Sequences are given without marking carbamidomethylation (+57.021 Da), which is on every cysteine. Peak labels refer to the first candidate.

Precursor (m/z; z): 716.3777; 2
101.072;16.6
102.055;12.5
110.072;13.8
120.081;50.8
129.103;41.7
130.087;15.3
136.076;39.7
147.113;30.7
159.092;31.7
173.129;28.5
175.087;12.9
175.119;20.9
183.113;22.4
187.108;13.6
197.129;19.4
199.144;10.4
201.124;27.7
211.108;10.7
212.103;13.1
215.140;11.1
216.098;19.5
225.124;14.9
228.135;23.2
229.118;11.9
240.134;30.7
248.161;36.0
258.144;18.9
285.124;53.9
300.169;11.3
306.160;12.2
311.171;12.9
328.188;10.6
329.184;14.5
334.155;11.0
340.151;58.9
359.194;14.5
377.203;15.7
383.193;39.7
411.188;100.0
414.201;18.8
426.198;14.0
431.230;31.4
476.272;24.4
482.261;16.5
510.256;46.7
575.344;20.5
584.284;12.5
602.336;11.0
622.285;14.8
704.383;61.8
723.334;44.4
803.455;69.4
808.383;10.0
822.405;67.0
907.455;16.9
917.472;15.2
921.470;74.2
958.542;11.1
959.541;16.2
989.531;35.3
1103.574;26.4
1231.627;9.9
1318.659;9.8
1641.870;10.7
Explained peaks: 147.113 (y1) | 248.161 (y2) | 377.203 (y3) | 476.272 (y4) | 575.344 (y5) | 704.383 (y6) | 803.455 (y7) | 989.531 (y8) | 1103.574 (y9) | 1231.627 (y11) | 1318.659 (y12) | 201.124 (b2) | 258.144 (b3) | 329.184 (b4) | 129.103 (y1-H2O) | 130.087 (y1-NH3) | 359.194 (y3-H2O) | 183.113 (b2-H2O) | 240.134 (b3-H2O) | 311.171 (b4-H2O) | 426.198 (b5-NH3) | 173.129 (a2) | 216.098 (int. SGA) | 328.188 (int. VEV) | 102.055 (imm(E)) | 159.092 (imm(W))
ID: LSGANWVEVVETK
Estimated probability: 99%
Other possibilities: none
Monoisotopic mass: 1430.7405 Da
Error: +0.2 ppm
Matched intensity: 40%
Bond coverage: 12 of 12
Protein's organism: Trypanosoma brucei
Measured neutral mass: 1430.741 Da

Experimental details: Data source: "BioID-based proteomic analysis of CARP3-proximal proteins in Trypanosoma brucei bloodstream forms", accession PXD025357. The biological material was derived from Trypanosoma brucei. The sample: material: cells; time: bloodstream form. Digestion of the proteins employed trypsin. Acquisition instrument: Q Exactive. Charge deconvolution was applied to those fragments whose charge was readable.